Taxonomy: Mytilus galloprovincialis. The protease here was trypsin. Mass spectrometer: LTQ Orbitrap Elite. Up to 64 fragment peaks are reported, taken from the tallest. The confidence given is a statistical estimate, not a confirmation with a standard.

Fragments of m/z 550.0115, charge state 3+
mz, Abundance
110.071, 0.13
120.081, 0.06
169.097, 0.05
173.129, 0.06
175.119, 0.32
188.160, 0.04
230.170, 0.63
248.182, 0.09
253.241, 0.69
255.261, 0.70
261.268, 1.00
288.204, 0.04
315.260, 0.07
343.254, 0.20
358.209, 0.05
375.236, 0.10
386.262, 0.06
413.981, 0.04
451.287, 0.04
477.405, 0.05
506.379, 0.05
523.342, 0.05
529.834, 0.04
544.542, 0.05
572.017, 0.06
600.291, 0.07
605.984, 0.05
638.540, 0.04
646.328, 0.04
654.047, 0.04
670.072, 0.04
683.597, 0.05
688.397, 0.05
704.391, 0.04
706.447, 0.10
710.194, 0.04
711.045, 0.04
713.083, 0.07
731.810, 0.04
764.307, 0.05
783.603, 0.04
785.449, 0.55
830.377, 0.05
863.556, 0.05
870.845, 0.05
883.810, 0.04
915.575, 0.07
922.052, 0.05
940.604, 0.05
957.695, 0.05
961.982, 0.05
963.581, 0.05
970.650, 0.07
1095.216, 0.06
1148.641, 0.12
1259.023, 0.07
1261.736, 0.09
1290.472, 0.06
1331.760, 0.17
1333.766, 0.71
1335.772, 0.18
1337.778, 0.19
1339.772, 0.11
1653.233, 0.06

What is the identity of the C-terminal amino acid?
R = arginine.

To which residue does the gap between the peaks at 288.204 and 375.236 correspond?
The step is 87.032; serine (S) has residue mass 87.032 and matches it.

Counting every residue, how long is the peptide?
10 residues long.

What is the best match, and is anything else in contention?
[+229.1629]-LYK[+229.1629]PALESLR
How sure: very strong, 99%
Lower-ranked matches: nothing close

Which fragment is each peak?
{"y(1)": 175.119, "cleaved tag": 230.170, "y(2)": 288.204, "a(1)": 315.260, "b(1)": 343.254, "y(3)-NH3": 358.209, "y(3)": 375.236, "y(6)": 688.397, "y(7)": 785.449}

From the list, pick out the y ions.
y1, y2, y3, y6 and y7.

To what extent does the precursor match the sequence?
Computed m/z 550.0115, giving +0.1 ppm error.

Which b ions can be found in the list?
b1.